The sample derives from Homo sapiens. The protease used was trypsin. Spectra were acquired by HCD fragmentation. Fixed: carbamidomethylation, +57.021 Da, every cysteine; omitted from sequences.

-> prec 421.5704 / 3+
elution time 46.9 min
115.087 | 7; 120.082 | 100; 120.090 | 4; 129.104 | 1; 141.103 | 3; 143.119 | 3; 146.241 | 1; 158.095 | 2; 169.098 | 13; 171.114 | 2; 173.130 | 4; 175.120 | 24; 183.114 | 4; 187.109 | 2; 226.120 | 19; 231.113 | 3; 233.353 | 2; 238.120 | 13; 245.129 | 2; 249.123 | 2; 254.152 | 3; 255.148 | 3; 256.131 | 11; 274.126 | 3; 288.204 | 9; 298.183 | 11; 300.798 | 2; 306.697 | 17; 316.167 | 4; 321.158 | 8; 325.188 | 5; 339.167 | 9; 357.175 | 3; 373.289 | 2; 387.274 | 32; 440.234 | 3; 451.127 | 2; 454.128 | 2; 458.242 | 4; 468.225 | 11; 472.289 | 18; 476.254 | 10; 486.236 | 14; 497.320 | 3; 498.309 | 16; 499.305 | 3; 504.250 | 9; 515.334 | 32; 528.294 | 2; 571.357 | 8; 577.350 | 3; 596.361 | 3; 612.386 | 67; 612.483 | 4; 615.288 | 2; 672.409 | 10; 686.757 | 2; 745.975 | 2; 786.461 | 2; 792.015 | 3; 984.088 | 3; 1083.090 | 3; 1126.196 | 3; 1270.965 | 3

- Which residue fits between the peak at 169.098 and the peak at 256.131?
  Here the gap is 87.033, a match for serine (S) with its residue mass of 87.032.

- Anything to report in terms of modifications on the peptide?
  No, none.

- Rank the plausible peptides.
  PASTFFPQVLR 99%

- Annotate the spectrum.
  120.082 imm F, 612.386 y5, 387.274 y3, 515.334 y4, 175.120 y1, 226.120 internal PQ, 306.697 y5++, 498.309 y4-NH3, 486.236 b5-H2O, 169.098 b2, 238.120 b3-H2O, 298.183 y5-NH3++, 256.131 b3, 476.254 a5, 339.167 b4-H2O, 288.204 y2, 504.250 b5, 325.188 internal PQV, 141.103 a2, 497.320 y4-H2O, 231.113 internal TF-H2O, 245.129 internal FP, 249.123 internal TF, 158.095 y1-NH3

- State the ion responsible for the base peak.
  You are looking at imm F at m/z 120.082, which corresponds to the immonium ion of phenylalanine.